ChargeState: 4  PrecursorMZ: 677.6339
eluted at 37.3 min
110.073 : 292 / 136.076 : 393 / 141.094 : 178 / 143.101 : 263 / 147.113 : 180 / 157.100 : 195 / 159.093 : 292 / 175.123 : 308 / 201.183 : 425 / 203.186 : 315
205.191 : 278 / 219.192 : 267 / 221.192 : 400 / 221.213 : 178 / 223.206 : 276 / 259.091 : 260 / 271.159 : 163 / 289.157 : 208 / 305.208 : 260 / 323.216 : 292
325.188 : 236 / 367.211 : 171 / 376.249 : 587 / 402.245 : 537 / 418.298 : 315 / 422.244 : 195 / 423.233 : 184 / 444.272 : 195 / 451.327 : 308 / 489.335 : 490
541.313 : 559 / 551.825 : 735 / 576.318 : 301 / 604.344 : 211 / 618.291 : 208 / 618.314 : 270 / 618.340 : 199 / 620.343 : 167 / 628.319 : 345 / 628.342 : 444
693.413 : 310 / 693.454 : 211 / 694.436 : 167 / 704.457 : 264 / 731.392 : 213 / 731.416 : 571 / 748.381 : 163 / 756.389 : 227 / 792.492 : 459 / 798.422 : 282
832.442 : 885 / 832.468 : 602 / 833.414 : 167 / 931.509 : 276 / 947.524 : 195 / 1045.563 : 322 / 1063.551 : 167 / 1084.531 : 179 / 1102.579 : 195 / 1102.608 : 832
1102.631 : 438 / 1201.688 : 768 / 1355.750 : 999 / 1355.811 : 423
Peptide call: [+304.2054]-SK[+304.2054]YDVPGPPLNVTITDINR, confident
Modified residues: an iTRAQ 8-plex tag on the N-terminus and an iTRAQ 8-plex tag on K2
Theoretical neutral mass: 2706.5166 Da
Share of listed intensity explained: 33%
Source protein: Titin (TTN, A0ABI8A553)
Position in protein: 15329-15347
Protein's organism: Felis catus
Measured neutral mass: 2706.506 Da
Order taken from the database: S1-D4, P6-G7, P9-L10, T15-D16, N18-R19
Marked peaks:
136.076: imm Y
289.157: y2
305.208: intact tag
402.245: y3
551.825: b4++
618.314: y5
628.342: y11++
731.416: y6
832.442: y7
931.509: y8
1045.563: y9
1102.631: b4
1201.688: b5
1355.750: b7

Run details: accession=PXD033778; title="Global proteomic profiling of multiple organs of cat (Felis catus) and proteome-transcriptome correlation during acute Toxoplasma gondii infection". Sampled organism(s): Felis catus. The sample: time: 7 days post-infection. Protease: trypsin. Run on TripleTOF 5600.